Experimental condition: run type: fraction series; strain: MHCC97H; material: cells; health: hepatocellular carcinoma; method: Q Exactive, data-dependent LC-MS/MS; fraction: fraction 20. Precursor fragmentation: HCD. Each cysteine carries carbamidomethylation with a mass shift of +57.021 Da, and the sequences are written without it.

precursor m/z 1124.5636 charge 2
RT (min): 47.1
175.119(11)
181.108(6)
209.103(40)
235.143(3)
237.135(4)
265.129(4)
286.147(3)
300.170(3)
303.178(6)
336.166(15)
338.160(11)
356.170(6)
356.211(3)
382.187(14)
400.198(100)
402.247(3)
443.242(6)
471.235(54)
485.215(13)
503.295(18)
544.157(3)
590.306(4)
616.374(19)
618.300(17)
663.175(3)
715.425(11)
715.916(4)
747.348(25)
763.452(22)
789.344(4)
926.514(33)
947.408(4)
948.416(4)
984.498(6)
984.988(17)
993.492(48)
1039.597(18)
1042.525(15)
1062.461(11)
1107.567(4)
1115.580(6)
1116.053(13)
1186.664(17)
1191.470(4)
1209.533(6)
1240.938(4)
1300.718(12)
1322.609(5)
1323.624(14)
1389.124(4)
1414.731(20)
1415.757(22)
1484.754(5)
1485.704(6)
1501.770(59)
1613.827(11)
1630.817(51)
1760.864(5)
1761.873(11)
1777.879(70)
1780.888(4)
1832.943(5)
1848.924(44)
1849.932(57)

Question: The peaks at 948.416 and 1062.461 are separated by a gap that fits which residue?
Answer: The separation is 114.045, consistent with asparagine (N) at residue mass 114.043.

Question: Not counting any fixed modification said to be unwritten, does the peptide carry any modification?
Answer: None to report.

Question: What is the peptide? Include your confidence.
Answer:
1) YVHAFESNNFIYFLTVQR [99%]

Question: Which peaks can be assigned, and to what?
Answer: y(1) at 175.119, y(2) at 303.178, y(3) at 402.247, y(4) at 503.295, y(5) at 616.374, y(6) at 763.452, y(7) at 926.514, y(8) at 1039.597, y(9) at 1186.664, y(10) at 1300.718, y(11) at 1414.731, y(12) at 1501.770, y(13) at 1630.817, y(14) at 1777.879, y(15) at 1848.924, y(16)^2 at 993.492, b(3) at 400.198, b(4) at 471.235, b(5) at 618.300, b(6) at 747.348, b(8) at 948.416, b(9) at 1062.461, b(10) at 1209.533, b(11) at 1322.609, b(12) at 1485.704, y(2)-NH3 at 286.147, y(12)-NH3 at 1484.754, y(13)-NH3 at 1613.827, y(14)-NH3 at 1760.864, y(16)-H2O^2 at 984.498, y(16)-NH3^2 at 984.988, b(3)-H2O at 382.187, a(2) at 235.143, a(4) at 443.242, a(5) at 590.306, precursor-H2O^2 at 1115.580, precursor-NH3^2 at 1116.053, internal HA-CO at 181.108, internal HA at 209.103, internal VH at 237.135, internal HAF at 356.170, internal HAFE at 485.215, y(14)-NH3 13C at 1761.873, y(15) 13C at 1849.932

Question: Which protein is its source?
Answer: Hepatocyte growth factor receptor (MET, P08581), residues 249 to 266.

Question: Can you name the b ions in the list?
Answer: b3, b4, b5, b6, b8, b9, b10, b11 and b12.

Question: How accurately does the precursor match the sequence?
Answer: The theoretical value, m/z 1124.5629, yields a relative error of +0.6 ppm.